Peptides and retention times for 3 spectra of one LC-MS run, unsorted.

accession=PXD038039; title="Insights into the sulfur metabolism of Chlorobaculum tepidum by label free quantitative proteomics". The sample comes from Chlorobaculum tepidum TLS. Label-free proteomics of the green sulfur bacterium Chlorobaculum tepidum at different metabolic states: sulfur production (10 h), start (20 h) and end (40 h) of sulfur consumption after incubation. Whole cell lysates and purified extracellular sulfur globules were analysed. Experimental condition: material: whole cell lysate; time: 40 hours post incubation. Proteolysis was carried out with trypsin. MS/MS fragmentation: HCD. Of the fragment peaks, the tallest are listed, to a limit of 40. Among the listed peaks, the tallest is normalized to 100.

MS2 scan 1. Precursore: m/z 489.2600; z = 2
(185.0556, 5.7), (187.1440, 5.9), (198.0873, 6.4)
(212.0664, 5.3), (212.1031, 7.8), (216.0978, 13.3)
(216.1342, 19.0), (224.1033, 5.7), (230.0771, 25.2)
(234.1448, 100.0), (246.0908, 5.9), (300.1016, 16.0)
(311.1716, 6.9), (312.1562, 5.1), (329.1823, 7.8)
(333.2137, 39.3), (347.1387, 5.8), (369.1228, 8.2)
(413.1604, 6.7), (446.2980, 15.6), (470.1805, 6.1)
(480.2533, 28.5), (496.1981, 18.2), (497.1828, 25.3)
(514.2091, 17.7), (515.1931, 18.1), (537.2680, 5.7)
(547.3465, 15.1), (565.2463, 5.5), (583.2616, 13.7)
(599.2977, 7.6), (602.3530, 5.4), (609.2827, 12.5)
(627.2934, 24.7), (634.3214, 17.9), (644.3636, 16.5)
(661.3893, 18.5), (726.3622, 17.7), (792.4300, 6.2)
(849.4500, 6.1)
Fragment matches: 234.1448 = y2 +SK | 333.2137 = y3 +V | 446.2980 = y4 +L | 547.3465 = y5 +T | 661.3893 = y6 +N | 792.4300 = y7 +M | 849.4500 = y8 +G | 216.1342 = y2-H2O | 644.3636 = y6-NH3 | 300.1016 = b3-NH3 | 413.1604 = b4-H2O | 514.2091 = b5-H2O | 515.1931 = b5-NH3 | 627.2934 = b6-H2O | 726.3622 = b7-H2O | 480.2533 = precursor-H2O++ | 198.0873 = internal NT-H2O | 216.0978 = internal NT | 246.0908 = internal MN | 311.1716 = internal NTL-H2O | 329.1823 = internal NTL | 347.1387 = internal MNT
Best match: QGMNTLVSK (99%)
Retention time: 74.8 min

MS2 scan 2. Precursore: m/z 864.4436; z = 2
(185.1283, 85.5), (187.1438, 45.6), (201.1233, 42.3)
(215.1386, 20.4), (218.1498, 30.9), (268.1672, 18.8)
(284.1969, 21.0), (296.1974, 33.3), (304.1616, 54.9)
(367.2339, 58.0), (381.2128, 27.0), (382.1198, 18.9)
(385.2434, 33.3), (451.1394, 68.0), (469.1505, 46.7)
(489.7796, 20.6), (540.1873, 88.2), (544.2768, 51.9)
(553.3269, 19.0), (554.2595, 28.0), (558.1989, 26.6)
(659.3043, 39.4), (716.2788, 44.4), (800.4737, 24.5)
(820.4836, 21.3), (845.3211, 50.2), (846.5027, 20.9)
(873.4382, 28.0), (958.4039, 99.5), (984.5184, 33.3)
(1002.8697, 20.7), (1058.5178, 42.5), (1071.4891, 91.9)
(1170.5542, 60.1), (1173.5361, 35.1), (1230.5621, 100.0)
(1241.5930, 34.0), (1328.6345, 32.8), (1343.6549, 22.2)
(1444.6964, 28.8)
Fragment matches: 218.1498 = y2 +AK | 381.2128 = y3 +Y | 544.2768 = y4 +Y | 659.3043 = y5 +D | 873.4382 = y7 +TI | 1058.5178 = y9 +GQ | 1173.5361 = y10 +D | 1230.5621 = y11 +G | 1343.6549 = y12 +L | 1444.6964 = y13 +T | 185.1283 = b2 +AI | 284.1969 = b3 +V | 385.2434 = b4 +T | 201.1233 = y2-NH3 | 367.2339 = b4-H2O
Best match: AIVTLGDGQTIDYYAK (99%)
Retention time: 117.9 min

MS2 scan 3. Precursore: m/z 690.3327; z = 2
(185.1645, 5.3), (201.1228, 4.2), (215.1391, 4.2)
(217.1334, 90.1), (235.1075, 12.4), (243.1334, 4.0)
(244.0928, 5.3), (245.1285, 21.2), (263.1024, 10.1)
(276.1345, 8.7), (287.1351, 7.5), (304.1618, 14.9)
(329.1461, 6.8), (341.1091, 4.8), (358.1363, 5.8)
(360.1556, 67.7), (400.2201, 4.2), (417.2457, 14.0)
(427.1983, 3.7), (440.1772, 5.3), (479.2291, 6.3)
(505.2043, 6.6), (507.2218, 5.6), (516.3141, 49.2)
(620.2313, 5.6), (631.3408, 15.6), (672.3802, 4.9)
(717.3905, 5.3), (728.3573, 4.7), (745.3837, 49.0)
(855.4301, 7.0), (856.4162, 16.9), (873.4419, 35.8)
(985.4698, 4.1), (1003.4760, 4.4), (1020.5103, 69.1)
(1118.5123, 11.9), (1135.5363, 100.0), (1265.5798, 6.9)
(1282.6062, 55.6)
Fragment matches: 304.1618 = y2 +ER | 417.2457 = y3 +I | 516.3141 = y4 +V | 631.3408 = y5 +D | 745.3837 = y6 +N | 873.4419 = y7 +Q | 1020.5103 = y8 +F | 1135.5363 = y9 +D | 1282.6062 = y10 +F | 245.1285 = b2 +PF | 360.1556 = b3 +D | 507.2218 = b4 +F | 287.1351 = y2-NH3 | 400.2201 = y3-NH3 | 728.3573 = y6-NH3 | 855.4301 = y7-H2O | 856.4162 = y7-NH3 | 1003.4760 = y8-NH3 | 1118.5123 = y9-NH3 | 1265.5798 = y10-NH3 | 217.1334 = a2 | 479.2291 = a4 | 215.1391 = internal IE-CO | 235.1075 = internal FD-CO | 243.1334 = internal IE | 263.1024 = internal FD | 276.1345 = internal FQ | 329.1461 = internal NDV | 358.1363 = internal QND | 505.2043 = internal DFQN
Best match: PFDFQNDVIER (99%)
Retention time: 131.7 min